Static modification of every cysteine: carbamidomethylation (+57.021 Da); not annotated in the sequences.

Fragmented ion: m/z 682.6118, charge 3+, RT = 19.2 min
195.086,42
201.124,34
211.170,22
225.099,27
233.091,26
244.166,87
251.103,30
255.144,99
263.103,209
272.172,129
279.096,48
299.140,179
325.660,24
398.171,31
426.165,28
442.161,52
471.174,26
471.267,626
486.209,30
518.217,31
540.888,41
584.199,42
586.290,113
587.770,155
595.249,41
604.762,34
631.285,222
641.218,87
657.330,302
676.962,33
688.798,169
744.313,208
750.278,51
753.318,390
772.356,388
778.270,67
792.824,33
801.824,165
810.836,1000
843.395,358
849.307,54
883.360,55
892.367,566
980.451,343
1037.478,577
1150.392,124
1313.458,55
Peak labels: 810.836 is y15^2, 471.267 is y4, 1037.478 is y10, 892.367 is y16^2, 753.318 is y14^2, 772.356 is y7, 843.395 is y8, 980.451 is y9, 657.330 is y6, 631.285 is y12^2, 263.103 is b2, 744.313 is y14-18^2, 688.798 is y13^2, 801.824 is y15-18^2, 587.770 is y11^2, 272.172 is y2, 586.290 is y5, 255.144 is y2-17, 883.360 is y16-18^2, 442.161 is internal YYD, 279.096 is internal YD, 195.086 is internal HG, 540.888 is y15^3, 595.249 is y16^3, 398.171 is a3, 251.103 is internal YD-28, 426.165 is b3, 225.099 is internal SH
Leading candidate: (+42.01)-GYYDEDSHGHADADAQPR
Confidence: 99%
PTMs: acetylation on the N-terminus
Chemical formula: C85H116N26O34
Error: -0.6 ppm
Backbone bonds with an ion: 14 of 17
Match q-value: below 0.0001
Protein match: Translation elongation factor IF5A C-terminal domain-containing protein (SMACR_01601, A0A8S8ZZ67)
Protein positions: 2-19
Taxon: Sordaria macrospora
Precursor neutral mass: 2044.814 Da

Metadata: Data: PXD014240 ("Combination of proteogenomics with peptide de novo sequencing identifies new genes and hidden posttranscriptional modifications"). The material is from Sordaria macrospora. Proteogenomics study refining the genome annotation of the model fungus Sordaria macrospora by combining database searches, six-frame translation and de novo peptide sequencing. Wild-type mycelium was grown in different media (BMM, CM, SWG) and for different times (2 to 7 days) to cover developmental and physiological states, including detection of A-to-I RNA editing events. Sample details: strain: R19027 (wild type); genotype: wild type; genome: PRJNA391581; material: mycelium; time: 7 days; medium: BMM liquid medium; method: trypsin digestion, pH 8. Proteolysis: trypsin.